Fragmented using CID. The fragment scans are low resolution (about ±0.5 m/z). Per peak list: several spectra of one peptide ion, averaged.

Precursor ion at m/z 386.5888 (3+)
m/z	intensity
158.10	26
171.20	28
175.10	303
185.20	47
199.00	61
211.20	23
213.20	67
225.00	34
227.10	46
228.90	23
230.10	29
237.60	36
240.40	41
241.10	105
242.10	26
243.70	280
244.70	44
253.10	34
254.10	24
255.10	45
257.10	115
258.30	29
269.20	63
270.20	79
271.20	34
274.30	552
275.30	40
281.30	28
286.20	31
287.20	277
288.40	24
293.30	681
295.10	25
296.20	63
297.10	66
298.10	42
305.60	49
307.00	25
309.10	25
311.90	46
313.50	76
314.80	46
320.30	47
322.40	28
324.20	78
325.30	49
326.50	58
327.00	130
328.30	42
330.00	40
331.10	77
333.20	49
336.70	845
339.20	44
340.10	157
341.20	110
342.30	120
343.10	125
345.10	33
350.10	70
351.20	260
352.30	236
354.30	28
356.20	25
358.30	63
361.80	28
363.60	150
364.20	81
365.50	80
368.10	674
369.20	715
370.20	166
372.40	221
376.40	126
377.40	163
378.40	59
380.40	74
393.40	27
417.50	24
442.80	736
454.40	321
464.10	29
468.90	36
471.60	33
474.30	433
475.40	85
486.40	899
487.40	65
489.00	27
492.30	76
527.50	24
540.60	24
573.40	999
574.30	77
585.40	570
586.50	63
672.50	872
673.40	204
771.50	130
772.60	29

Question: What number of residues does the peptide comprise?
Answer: 10 residues long.

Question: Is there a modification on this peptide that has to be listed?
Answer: No, there is none to report.

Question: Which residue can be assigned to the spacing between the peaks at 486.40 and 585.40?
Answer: The residue mass of valine (V) is 99.07, which matches the gap of 99.00.

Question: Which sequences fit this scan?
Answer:
- RGFIVVVLVR	0.99

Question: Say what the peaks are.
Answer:
175.10 → y1
274.30 → y2
486.40 → y4
243.70 → y4^2+
585.40 → y5
293.30 → y5^2+
474.30 → b4
573.40 → b5
287.20 → b5^2+
672.50 → b6
336.70 → b6^2+
771.50 → b7
442.80 → b8^2+
257.10 → y2-NH3
369.20 → y3-H2O
377.40 → b7-H2O^2+
333.20 → a3
370.20 → y3-H2O M+1
475.40 → b4 M+1
487.40 → y4 M+1
574.30 → b5 M+1
586.50 → y5 M+1
673.40 → b6 M+1
772.60 → b7 M+1

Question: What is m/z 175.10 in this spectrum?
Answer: Peak at m/z 175.10, assigned y1: the last residue (R), charge 1+.